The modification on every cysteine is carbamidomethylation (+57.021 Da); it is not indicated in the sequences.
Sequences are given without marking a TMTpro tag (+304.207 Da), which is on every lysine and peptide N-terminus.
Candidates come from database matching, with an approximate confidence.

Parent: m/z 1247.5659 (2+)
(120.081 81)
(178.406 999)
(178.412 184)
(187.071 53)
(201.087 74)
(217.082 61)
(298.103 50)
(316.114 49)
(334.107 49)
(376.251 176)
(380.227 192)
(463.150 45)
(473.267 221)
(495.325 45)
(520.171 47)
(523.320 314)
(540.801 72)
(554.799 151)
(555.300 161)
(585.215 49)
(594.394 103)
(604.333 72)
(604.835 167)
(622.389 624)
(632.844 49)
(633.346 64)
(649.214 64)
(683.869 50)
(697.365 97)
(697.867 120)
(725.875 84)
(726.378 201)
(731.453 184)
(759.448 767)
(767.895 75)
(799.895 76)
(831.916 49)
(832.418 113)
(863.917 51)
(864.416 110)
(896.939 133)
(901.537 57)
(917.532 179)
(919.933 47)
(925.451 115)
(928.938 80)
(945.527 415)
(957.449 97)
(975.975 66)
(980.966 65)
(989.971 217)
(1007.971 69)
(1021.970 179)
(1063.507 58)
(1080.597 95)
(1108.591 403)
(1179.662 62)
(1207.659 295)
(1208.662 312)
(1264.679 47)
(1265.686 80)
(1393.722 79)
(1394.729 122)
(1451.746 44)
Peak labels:
b1 376.251
b2 523.320
b3 622.389
b4 759.448
b5 945.527
b6 1108.591
b7 1207.659
b8 1264.679
b9 1393.722
b9(2+) 697.365
b10(2+) 725.875
b12(2+) 863.917
y2-H2O 201.087
a2 495.325
a3 594.394
a4 731.453
a5 917.532
a6 1080.597
a7 1179.662
int(EEG-H2O) 298.103
int(EEG) 316.114
int(EGM[Oxidation]) 334.107
int(EGM[Oxidation]E) 463.150
F immonium 120.081
b9(2+) isotope 697.867
b7 isotope 1208.662
b9 isotope 1394.729
Peptide call: AFVHWYVGEGM[Oxidation]EEGEFSEA (99%)
Formula: C107[13C]7H157N23[15N]2O36S
Intensity explained: 52%
Backbone bonds with an ion: 11 of 18
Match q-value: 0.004
Order not fixed by the main ion series: M11-E12, E13-A19

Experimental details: The sample analysed here came from Homo sapiens. Protease: trypsin. How were the spectra acquired? On Orbitrap Fusion Lumos, using HCD.